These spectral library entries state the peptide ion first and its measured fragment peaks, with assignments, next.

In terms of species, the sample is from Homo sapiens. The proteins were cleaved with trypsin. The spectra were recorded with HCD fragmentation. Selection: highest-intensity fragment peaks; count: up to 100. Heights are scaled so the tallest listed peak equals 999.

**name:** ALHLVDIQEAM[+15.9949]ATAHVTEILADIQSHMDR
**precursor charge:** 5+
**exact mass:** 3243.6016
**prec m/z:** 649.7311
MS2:
1. 110.072; I=249 <H immonium>
2. 173.093; I=87 <internal AT>
3. 175.090; I=95
4. 175.120; I=180 <y1>
5. 201.124; I=192 <internal VT>
6. 203.085; I=117
7. 237.136; I=90 <internal HV>
8. 241.083; I=175
9. 242.151; I=124 <internal IQ>
10. 251.151; I=99 <internal LH>
11. 258.109; I=185 <internal QE>
12. 290.147; I=95 <y2>
13. 300.157; I=153 <internal LAD>
14. 310.151; I=97 <internal TAH>
15. 322.189; I=506 <b3>
16. 325.188; I=163 <b6 2+>
17. 367.733; I=434
18. 381.731; I=175 <b7 2+>
19. 390.244; I=149
20. 392.993; I=111
21. 421.189; I=110 <y3>
22. 435.274; I=510 <b4>
23. 443.715; I=188 <y7 2+>
24. 445.760; I=320 <b8 2+>
25. 451.712; I=203
26. 465.248; I=214 <internal HLVD>
27. 480.258; I=135
28. 501.227; I=139 <y8 2+>
29. 509.228; I=94
30. 510.291; I=226
31. 510.782; I=135
32. 534.343; I=388 <b5>
33. 536.744; I=254 <y9 2+>
34. 544.745; I=182
35. 558.249; I=151 <y4>
36. 574.241; I=111
37. 578.329; I=98
38. 593.287; I=178 <y10 2+>
39. 597.279; I=102
40. 601.293; I=170
41. 617.297; I=91
42. 617.548; I=135
43. 617.802; I=101
44. 631.359; I=98 <b6-H2O>
45. 645.280; I=423 <y5>
46. 654.008; I=120
47. 658.331; I=99
48. 661.272; I=279
49. 670.006; I=261 <y18 3+>
50. 675.336; I=348
51. 675.669; I=509
52. 697.681; I=92
53. 698.019; I=158
54. 713.678; I=134
55. 719.017; I=629 <y19 3+>
56. 721.364; I=110
57. 734.458; I=139 <a7>
58. 742.697; I=262 <y20 3+>
59. 743.031; I=585 <y20 3+ 13C>
60. 760.401; I=93
61. 762.454; I=999 <b7>
62. 764.454; I=107
63. 764.715; I=104
64. 764.876; I=120 <y13 2+>
65. 765.382; I=134 <y13 2+ 13C>
66. 772.877; I=178
67. 773.344; I=459 <y6>
68. 777.433; I=92
69. 779.482; I=106
70. 779.707; I=246
71. 785.714; I=286 <y21 3+>
72. 789.330; I=322
73. 817.054; I=157
74. 822.405; I=171
75. 822.725; I=219
76. 823.398; I=293
77. 882.938; I=105 <y15 2+>
78. 883.451; I=120
79. 886.416; I=188 <y7>
80. 890.511; I=349 <b8>
81. 890.928; I=171
82. 891.531; I=190
83. 902.422; I=93
84. 953.449; I=99
85. 954.469; I=105
86. 968.991; I=114 <y17 2+>
87. 977.489; I=118
88. 1001.458; I=301 <y8>
89. 1005.007; I=127
90. 1012.498; I=88
91. 1017.447; I=176
92. 1019.561; I=210 <b9>
93. 1024.485; I=140
94. 1025.501; I=122
95. 1041.487; I=100
96. 1072.486; I=318 <y9>
97. 1088.478; I=222
98. 1091.609; I=99
99. 1185.575; I=116 <y10>
100. 1201.585; I=98
$$$$
P(correct): 0.95
Runners-up: ALHLVDIQEAMATAHVTEILADIQSHM[+15.9949]DR (0.05)

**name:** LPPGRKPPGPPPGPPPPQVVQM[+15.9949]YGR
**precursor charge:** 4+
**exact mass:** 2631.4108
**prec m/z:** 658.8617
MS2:
1. 183.149; I=38 <a2>
2. 211.143; I=14 <b2>
3. 212.140; I=12
4. 226.119; I=13 <internal PQ>
5. 228.134; I=11 <internal QV>
6. 232.140; I=15 <y2>
7. 323.171; I=30 <internal PPQ>
8. 385.187; I=10 <y6 2+>
9. 395.205; I=38 <y3>
10. 417.246; I=30
11. 420.228; I=17
12. 427.096; I=49
13. 443.063; I=11
14. 449.263; I=164 <b14 3+>
15. 478.240; I=10 <y4-CH4SO>
16. 481.614; I=99 <b15 3+>
17. 502.256; I=17
18. 513.966; I=11 <b16 3+>
19. 542.236; I=62 <y4>
20. 543.247; I=10
21. 568.322; I=51
22. 589.002; I=16 <b18 3+>
23. 589.336; I=33
24. 595.799; I=11 <y10 2+>
25. 596.968; I=31
26. 606.300; I=71 <y5-CH4SO>
27. 617.350; I=15
28. 622.357; I=12
29. 624.864; I=999 <b13 2+>
30. 626.377; I=66
31. 626.826; I=12
32. 632.312; I=13
33. 644.343; I=12
34. 665.380; I=12
35. 670.297; I=164 <y5>
36. 673.395; I=85 <b14 2+>
37. 674.385; I=17
38. 702.672; I=11
39. 705.370; I=87 <y6-CH4SO>
40. 721.909; I=58 <b15 2+>
41. 757.388; I=10
42. 769.365; I=170 <y6>
43. 775.372; I=10
44. 804.438; I=71 <y7-CH4SO>
45. 827.470; I=11
46. 868.438; I=129 <y7>
47. 870.454; I=15
48. 883.000; I=236 <b18 2+>
49. 918.546; I=13
50. 932.518; I=96 <b19 2+>
51. 933.033; I=92
52. 979.466; I=17 <y8-NH3>
53. 982.576; I=12
54. 983.546; I=14
55. 996.489; I=55 <y8>
56. 998.507; I=11
57. 1029.551; I=53 <y9-CH4SO>
58. 1038.584; I=31
59. 1093.547; I=111 <y9>
60. 1135.643; I=11
61. 1190.594; I=35 <y10>
62. 1232.691; I=14
$$$$
P(correct): 0.99

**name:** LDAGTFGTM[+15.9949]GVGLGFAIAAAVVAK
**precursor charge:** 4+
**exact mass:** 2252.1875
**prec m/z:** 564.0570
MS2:
1. 120.074; I=55
2. 120.082; I=849 <F immonium>
3. 124.081; I=42
4. 129.103; I=71 <y1-H2O>
5. 130.087; I=39 <y1-NH3>
6. 133.086; I=172
7. 134.994; I=175
8. 137.227; I=28
9. 143.082; I=60 <internal AA>
10. 143.118; I=63 <internal GL-CO>
11. 147.113; I=56 <y1>
12. 157.134; I=184 <internal AI-CO>
13. 171.113; I=53 <internal GL>
14. 175.120; I=46
15. 177.005; I=62
16. 182.372; I=31
17. 185.129; I=65 <internal AI>
18. 201.124; I=74 <a2>
19. 205.098; I=60 <internal FG>
20. 214.120; I=54 <internal GVG>
21. 218.151; I=210 <y2>
22. 229.120; I=199 <b2>
23. 239.548; I=41
24. 242.150; I=54 <internal AAV>
25. 245.116; I=46
26. 250.164; I=36
27. 267.117; I=50
28. 273.109; I=93
29. 274.014; I=52
30. 276.136; I=55 <internal GFA>
31. 284.010; I=97
32. 301.109; I=44
33. 313.025; I=95
34. 313.187; I=196 <internal AAAV>
35. 313.222; I=56
36. 317.219; I=99 <y3>
37. 341.220; I=71 <internal AAVV>
38. 404.441; I=73
39. 412.256; I=51
40. 416.286; I=66 <y4>
41. 417.245; I=70
42. 447.233; I=69
43. 458.226; I=56 <b5>
44. 464.962; I=53
45. 479.969; I=60
46. 487.326; I=242 <y5>
47. 548.288; I=65
48. 558.362; I=571 <y6>
49. 629.402; I=999 <y7>
50. 742.487; I=260 <y8>
51. 777.393; I=218
52. 792.428; I=78
53. 813.525; I=93 <y9>
54. 1017.612; I=60 <y11>
55. 1123.531; I=93
56. 1124.517; I=70
57. 1293.629; I=85 <b14>
58. 1357.394; I=65
$$$$
P(correct): 0.99

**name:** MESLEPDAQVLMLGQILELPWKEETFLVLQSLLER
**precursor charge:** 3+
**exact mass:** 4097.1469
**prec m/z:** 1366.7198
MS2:
1. 173.128; I=124 <internal SL-CO>
2. 175.119; I=197 <y1>
3. 201.123; I=137 <internal SL>
4. 231.080; I=74
5. 233.095; I=95 <a2>
6. 243.133; I=134 <internal LE>
7. 256.144; I=73 <internal PW-CO>
8. 259.074; I=119
9. 261.090; I=310 <b2>
10. 284.142; I=154 <internal PW>
11. 299.171; I=164 <internal AQV>
12. 312.155; I=136 <internal ESL-H2O>
13. 330.110; I=215 <b3-H2O>
14. 330.164; I=200 <internal ESL>
15. 348.122; I=315 <b3>
16. 412.180; I=208 <internal PDAQ>
17. 412.237; I=167 <internal PWK>
18. 415.198; I=80
19. 417.245; I=103 <y3>
20. 433.211; I=80 <a4>
21. 443.195; I=230 <b4-H2O>
22. 459.209; I=93 <internal ESLE>
23. 461.205; I=123 <b4>
24. 500.205; I=96
25. 511.251; I=154 <internal PDAQV>
26. 541.295; I=98
27. 543.294; I=77
28. 549.741; I=362
29. 562.253; I=94 <a5>
30. 572.239; I=140 <b5-H2O>
31. 588.233; I=681
32. 590.247; I=252 <b5>
33. 606.283; I=486
34. 617.361; I=196 <y5>
35. 624.334; I=106 <internal PDAQVL>
36. 654.379; I=99
37. 671.802; I=360
38. 728.343; I=299
39. 745.419; I=211 <y6>
40. 756.855; I=126
41. 800.311; I=576
42. 852.980; I=139 <y14 2+>
43. 858.502; I=457 <y7>
44. 868.454; I=89
45. 871.349; I=103
46. 877.427; I=385
47. 918.432; I=78
48. 957.572; I=299 <y8>
49. 994.545; I=682 <y16 2+>
50. 999.403; I=225
51. 1031.521; I=84
52. 1051.088; I=393 <y17 2+>
53. 1070.659; I=213 <y9>
54. 1098.477; I=356
55. 1116.109; I=73
56. 1130.587; I=99
57. 1170.650; I=140
58. 1170.958; I=105
59. 1172.159; I=129 <y19 2+>
60. 1211.561; I=329
61. 1217.725; I=215 <y10>
62. 1228.699; I=87 <y20 2+>
63. 1293.220; I=84
64. 1318.771; I=214 <y11>
65. 1321.239; I=258 <y22 2+>
66. 1325.667; I=75
67. 1342.609; I=286
68. 1351.704; I=73
69. 1352.373; I=105
70. 1360.038; I=77
71. 1360.377; I=251
72. 1377.776; I=190 <y23 2+>
73. 1390.190; I=92
74. 1408.744; I=87
75. 1443.296; I=186 <y24 2+>
76. 1447.814; I=214 <y12>
77. 1455.685; I=295
78. 1499.834; I=317 <y25 2+>
79. 1512.696; I=75
80. 1513.710; I=77
81. 1549.373; I=122 <y26 2+>
82. 1549.867; I=254 <y26 2+ 13C>
83. 1576.851; I=347 <y13>
84. 1613.405; I=75 <y27 2+>
85. 1613.894; I=163 <y27 2+ 13C>
86. 1640.769; I=137
87. 1648.919; I=248 <y28 2+>
88. 1704.954; I=118 <y14>
89. 1706.931; I=101
90. 1754.946; I=881 <y30 2+>
91. 1891.014; I=78 <y15>
92. 1920.029; I=134
93. 1988.095; I=999 <y16>
94. 1991.021; I=148
95. 1995.995; I=153
96. 1996.971; I=158
97. 2101.171; I=138 <y17>
98. 2109.070; I=305
99. 2230.207; I=94 <y18>
100. 2343.299; I=77 <y19>
$$$$
P(correct): 0.99

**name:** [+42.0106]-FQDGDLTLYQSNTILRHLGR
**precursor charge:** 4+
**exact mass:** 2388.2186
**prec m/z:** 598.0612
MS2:
1. 101.070; I=47 <Q immonium>
2. 101.088; I=17
3. 101.413; I=20
4. 105.289; I=17
5. 119.725; I=23
6. 120.080; I=18 <F immonium>
7. 128.719; I=23
8. 136.076; I=404 <Y immonium>
9. 141.359; I=19
10. 147.113; I=22
11. 148.911; I=20
12. 159.246; I=20
13. 162.091; I=155 <a1>
14. 164.611; I=23
15. 168.093; I=21
16. 175.118; I=38 <y1>
17. 181.097; I=47
18. 187.144; I=36 <internal LT-CO>
19. 188.495; I=19
20. 189.102; I=47
21. 189.839; I=20
22. 191.747; I=19
23. 195.555; I=18
24. 206.375; I=19
25. 207.113; I=49
26. 215.139; I=42 <internal LT>
27. 281.862; I=22
28. 288.082; I=22 <internal DGD>
29. 290.150; I=44 <a2>
30. 292.129; I=51 <internal YQ>
31. 300.134; I=49 <b2-H2O>
32. 305.169; I=19
33. 306.458; I=22
34. 318.145; I=90 <b2>
35. 376.233; I=22 <y6 2+>
36. 401.174; I=55
37. 416.140; I=26 <b3-NH3>
38. 429.157; I=27
39. 433.174; I=56 <b3>
40. 480.931; I=44
41. 483.302; I=26 <y8 2+>
42. 484.205; I=45
43. 486.942; I=50
44. 490.194; I=39 <b4>
45. 502.216; I=32
46. 516.308; I=20
47. 540.330; I=101 <y9 2+>
48. 563.310; I=21
49. 564.975; I=23
50. 570.627; I=21
51. 583.841; I=453 <y10 2+>
52. 587.207; I=31 <b5-H2O>
53. 588.197; I=46 <b5-NH3>
54. 605.219; I=351 <b5>
55. 611.967; I=19
56. 638.866; I=56 <y11-H2O 2+>
57. 639.358; I=183 <y11-NH3 2+>
58. 647.870; I=701 <y11 2+>
59. 654.208; I=24
60. 686.361; I=36
61. 691.305; I=34
62. 711.883; I=43
63. 718.301; I=82 <b6>
64. 720.887; I=139 <y12-NH3 2+>
65. 728.569; I=32
66. 729.402; I=999 <y12 2+>
67. 777.436; I=46 <y13-NH3 2+>
68. 785.945; I=313 <y13 2+>
69. 801.340; I=215 <b7-H2O>
70. 819.357; I=102 <b7>
71. 827.966; I=24 <y14-NH3 2+>
72. 836.482; I=118
73. 836.965; I=117
74. 907.989; I=34
75. 935.219; I=24
76. 937.557; I=23
77. 1039.245; I=24
78. 1140.708; I=23
79. 1141.011; I=42
80. 1486.755; I=25
81. 1523.785; I=26
82. 1630.427; I=24
83. 1701.622; I=23
84. 1733.464; I=31
$$$$
P(correct): 0.99